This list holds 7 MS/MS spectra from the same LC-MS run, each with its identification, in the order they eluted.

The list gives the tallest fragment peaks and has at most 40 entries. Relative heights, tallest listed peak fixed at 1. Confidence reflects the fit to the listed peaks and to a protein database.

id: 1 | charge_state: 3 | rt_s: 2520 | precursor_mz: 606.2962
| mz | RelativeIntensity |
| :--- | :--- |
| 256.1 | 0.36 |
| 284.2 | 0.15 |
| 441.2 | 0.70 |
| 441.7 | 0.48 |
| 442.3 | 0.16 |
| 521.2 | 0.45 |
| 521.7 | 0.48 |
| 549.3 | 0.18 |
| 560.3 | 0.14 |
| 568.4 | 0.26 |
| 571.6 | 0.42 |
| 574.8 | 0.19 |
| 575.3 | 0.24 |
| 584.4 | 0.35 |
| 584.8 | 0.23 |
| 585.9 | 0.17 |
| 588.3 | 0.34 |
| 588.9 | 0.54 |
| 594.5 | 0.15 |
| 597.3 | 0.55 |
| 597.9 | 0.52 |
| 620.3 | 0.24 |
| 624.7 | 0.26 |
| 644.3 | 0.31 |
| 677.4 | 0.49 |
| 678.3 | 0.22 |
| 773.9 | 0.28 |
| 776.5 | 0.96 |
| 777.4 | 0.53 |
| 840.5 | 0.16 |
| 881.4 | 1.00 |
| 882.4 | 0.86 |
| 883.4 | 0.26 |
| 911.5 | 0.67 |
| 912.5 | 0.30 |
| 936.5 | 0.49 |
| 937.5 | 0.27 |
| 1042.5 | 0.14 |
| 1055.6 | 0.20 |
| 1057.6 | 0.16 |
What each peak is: [(284.2, "y5++"), (881.4, "y8"), (441.2, "y8++"), (521.7, "y9++"), (620.3, "b3"), (677.4, "b4"), (776.5, "b5"), (936.5, "b6"), (597.3, "b8++"), (549.3, "y5-H2O"), (588.3, "b8-H2O++"), (678.3, "b4 iso1"), (777.4, "b5 iso1"), (937.5, "b6 iso1")]
Sequences that fit:
* (+304.21)-TVDGVC(+57.02)PC(+57.02)GSHAPR - 90%
Chemical formula: C68[13C]7H122N22[15N]2O24S2
Measured neutral mass: 1815.867 Da
Order taken from the database: T1-D3, P7-C8, S10-R14

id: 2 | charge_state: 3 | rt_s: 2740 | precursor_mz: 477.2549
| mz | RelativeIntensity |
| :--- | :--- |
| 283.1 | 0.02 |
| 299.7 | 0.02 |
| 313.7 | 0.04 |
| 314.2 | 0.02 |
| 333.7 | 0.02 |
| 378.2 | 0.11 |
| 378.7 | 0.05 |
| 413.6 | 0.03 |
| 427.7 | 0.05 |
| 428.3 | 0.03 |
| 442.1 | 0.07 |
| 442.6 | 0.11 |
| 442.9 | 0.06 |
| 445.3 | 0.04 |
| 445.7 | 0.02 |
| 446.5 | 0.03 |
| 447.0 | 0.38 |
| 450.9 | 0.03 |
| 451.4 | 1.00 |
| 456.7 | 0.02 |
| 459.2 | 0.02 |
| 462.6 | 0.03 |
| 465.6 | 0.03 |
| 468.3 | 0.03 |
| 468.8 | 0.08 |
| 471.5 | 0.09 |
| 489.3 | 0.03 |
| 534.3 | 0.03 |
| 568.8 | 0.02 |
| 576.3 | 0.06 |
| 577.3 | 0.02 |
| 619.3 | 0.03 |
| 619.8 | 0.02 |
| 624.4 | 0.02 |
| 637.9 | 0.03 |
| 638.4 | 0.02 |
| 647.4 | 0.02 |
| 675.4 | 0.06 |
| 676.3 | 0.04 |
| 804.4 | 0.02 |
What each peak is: [(576.3, "y5"), (675.4, "y6"), (804.4, "y7"), (378.2, "b4++"), (427.7, "b5++"), (577.3, "y5 iso1")]
Sequences that fit:
* (+304.21)-SPHEVSGAWR - 90%
Chemical formula: C57[13C]7H97N17[15N]2O18
Measured neutral mass: 1428.743 Da
Order taken from the database: S1-H3, S6-R10

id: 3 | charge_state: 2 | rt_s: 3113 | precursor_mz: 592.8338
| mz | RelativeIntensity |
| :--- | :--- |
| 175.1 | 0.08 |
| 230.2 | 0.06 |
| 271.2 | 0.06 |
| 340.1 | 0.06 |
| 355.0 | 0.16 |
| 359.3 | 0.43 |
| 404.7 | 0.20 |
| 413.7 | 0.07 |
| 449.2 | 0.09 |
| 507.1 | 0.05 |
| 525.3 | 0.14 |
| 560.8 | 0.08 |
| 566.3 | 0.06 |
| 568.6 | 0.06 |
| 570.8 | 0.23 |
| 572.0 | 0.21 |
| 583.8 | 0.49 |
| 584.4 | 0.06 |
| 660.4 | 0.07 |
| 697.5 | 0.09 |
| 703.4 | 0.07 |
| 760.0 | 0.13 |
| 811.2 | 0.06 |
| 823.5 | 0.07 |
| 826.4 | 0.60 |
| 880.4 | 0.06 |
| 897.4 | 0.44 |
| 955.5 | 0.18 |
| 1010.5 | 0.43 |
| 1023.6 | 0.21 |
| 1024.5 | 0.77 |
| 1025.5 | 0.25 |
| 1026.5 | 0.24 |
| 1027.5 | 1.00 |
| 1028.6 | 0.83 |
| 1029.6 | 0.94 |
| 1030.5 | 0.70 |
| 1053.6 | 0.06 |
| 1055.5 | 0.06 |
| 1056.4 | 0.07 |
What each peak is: [(175.1, "y1"), (359.3, "y3"), (660.4, "y6"), (823.5, "y7"), (525.3, "b2"), (697.5, "b4"), (826.4, "b5"), (897.4, "b6"), (1010.5, "b7"), (271.2, "y2-NH3"), (583.8, "precursor-H2O++")]
Sequences that fit:
* (+304.21)-GYATEALR - 99%
Chemical formula: C46[13C]7H86N12[15N]2O16
Measured neutral mass: 1183.653 Da
Order taken from the database: A3-T4

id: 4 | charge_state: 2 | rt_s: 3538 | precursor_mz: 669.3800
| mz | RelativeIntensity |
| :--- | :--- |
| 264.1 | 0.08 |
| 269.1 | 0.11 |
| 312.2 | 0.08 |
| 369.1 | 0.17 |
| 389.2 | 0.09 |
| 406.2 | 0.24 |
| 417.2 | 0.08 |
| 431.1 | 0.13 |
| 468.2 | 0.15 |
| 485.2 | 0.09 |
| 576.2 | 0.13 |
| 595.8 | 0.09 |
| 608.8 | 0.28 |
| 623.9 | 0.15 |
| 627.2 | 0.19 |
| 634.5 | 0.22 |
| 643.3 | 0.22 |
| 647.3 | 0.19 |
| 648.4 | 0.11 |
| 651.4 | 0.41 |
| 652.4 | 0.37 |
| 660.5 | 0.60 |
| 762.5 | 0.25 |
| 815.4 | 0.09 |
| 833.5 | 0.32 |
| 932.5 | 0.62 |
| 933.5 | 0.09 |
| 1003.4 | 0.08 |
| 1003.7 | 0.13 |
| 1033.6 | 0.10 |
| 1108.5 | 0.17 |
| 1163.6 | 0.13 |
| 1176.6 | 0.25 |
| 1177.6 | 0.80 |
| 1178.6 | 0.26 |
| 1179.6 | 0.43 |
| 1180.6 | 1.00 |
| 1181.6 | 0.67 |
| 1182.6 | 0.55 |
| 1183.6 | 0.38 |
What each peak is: [(576.2, "y5"), (932.5, "y9"), (762.5, "b5"), (833.5, "b6"), (1003.7, "b8"), (1163.6, "b9"), (389.2, "y3-NH3"), (815.4, "b6-H2O"), (406.2, "y3 or b1"), (660.5, "precursor-H2O++"), (933.5, "y9 iso1")]
Sequences that fit:
* (+304.21)-TGSLVAVAC(+57.02)R - 99%
Chemical formula: C50[13C]7H101N15[15N]2O17S
Measured neutral mass: 1336.745 Da
Order taken from the database: G2-V5, V7-A8

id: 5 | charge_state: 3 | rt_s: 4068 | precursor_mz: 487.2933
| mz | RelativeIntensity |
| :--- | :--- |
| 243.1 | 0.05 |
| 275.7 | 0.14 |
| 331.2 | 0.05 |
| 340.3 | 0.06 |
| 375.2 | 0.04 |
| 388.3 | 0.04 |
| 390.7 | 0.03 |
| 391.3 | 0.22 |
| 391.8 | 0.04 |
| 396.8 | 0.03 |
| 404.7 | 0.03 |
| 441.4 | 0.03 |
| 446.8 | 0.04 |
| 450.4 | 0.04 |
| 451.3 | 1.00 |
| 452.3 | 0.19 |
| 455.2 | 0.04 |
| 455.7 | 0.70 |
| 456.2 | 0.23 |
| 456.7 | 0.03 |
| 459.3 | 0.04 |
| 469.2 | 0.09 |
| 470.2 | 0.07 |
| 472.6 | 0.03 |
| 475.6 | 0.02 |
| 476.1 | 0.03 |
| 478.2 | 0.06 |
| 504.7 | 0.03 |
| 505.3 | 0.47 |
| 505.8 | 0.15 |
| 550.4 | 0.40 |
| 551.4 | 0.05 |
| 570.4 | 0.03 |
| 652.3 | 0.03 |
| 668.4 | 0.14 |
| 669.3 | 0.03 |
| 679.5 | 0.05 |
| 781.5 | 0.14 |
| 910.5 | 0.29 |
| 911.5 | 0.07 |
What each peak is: [(451.3, "y1"), (550.4, "y2"), (275.7, "y2++"), (679.5, "y3"), (340.3, "y3++"), (396.8, "y4++"), (668.4, "b3"), (781.5, "b4"), (391.3, "b4++"), (910.5, "b5"), (455.7, "b5++"), (505.3, "b6++"), (446.8, "b5-H2O++"), (452.3, "y1 iso1"), (551.4, "y2 iso1"), (669.3, "b3 iso1"), (911.5, "b5 iso1")]
Sequences that fit:
* (+304.21)-YAELEVK(+304.21) - 99%
Chemical formula: C55[13C]14H112N10[15N]4O19
Measured neutral mass: 1458.858 Da
Order taken from the database: Y1-E3

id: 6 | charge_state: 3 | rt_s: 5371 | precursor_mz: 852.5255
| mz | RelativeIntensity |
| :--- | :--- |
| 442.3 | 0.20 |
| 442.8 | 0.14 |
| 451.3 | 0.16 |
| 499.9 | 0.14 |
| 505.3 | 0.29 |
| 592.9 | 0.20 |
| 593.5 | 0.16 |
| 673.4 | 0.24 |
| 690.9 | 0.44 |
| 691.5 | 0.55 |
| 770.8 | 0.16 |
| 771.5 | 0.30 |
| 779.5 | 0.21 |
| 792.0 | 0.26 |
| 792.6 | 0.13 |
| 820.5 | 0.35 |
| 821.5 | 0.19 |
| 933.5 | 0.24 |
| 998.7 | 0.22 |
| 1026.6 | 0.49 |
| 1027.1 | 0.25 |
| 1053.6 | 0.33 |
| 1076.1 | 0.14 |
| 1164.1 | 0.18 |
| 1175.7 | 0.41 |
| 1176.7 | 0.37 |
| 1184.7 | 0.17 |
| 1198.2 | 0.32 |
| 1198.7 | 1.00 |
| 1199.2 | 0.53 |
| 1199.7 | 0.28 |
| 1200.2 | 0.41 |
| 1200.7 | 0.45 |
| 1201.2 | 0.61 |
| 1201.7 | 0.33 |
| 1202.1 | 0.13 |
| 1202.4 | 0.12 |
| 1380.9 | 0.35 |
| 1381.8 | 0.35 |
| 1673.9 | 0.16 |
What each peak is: [(451.3, "y1"), (442.3, "y2++"), (998.7, "y3"), (499.9, "y3++"), (1184.7, "y5"), (592.9, "y5++"), (1380.9, "y7"), (690.9, "y7++"), (1026.6, "y13++"), (1076.1, "y14++"), (505.3, "b2"), (673.4, "b4"), (820.5, "b5"), (933.5, "b6"), (1175.7, "b8"), (779.5, "b12++"), (1053.6, "b14++"), (792.6, "a5"), (821.5, "b5 iso1"), (1176.7, "b8 iso1"), (1381.8, "y7 iso1")]
Sequences that fit:
* (+304.21)-TVPAFLLEPVSVDK(+304.21)K(+304.21) - 99%
Chemical formula: C101[13C]21H202N20[15N]6O31
Measured neutral mass: 2554.555 Da
Order taken from the database: P3-A4, L7-E8, P9-V10, S11-V12

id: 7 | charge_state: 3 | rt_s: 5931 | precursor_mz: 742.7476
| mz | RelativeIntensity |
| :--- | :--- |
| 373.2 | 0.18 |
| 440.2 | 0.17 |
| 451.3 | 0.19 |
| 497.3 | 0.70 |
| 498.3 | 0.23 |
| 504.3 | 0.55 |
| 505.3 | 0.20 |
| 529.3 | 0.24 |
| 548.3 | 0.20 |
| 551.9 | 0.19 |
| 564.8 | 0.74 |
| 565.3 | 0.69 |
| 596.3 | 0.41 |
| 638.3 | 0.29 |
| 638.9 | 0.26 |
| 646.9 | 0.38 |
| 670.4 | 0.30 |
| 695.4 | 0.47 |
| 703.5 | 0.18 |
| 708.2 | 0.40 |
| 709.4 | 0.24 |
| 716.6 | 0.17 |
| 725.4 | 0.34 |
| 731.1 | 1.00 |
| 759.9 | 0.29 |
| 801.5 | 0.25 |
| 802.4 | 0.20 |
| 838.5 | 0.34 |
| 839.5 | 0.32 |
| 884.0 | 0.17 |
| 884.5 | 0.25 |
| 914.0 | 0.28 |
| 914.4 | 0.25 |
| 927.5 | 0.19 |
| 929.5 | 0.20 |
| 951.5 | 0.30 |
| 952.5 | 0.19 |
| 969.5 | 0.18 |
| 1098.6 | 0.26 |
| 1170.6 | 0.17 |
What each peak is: [(440.2, "y4"), (497.3, "y5"), (596.3, "y6"), (709.4, "y7"), (838.5, "y8"), (951.5, "y9"), (1098.6, "y10"), (504.3, "b3"), (801.5, "b6"), (529.3, "b8++"), (564.8, "b9++"), (638.3, "b10++"), (759.9, "b12++"), (670.4, "b5-H2O"), (929.5, "b7 or b16++"), (498.3, "y5 iso1"), (505.3, "b3 iso1"), (952.5, "y9 iso1")]
Sequences that fit:
* (+304.21)-GAAPSLQQAFLELVGAHGR - 99%
Chemical formula: C93[13C]7H161N27[15N]2O28
Measured neutral mass: 2225.221 Da
Order taken from the database: G1-A3, P4-L6, A16-R19

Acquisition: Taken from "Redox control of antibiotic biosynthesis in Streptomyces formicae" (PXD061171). Sample species: Streptomyces formicae. Sample details: material: whole-cell biomass; medium: SFM agar; time: 5 days growth. Enzyme used for proteolysis: trypsin. Setup: Orbitrap Eclipse, CID. Fragment tolerance: 0.5 m/z.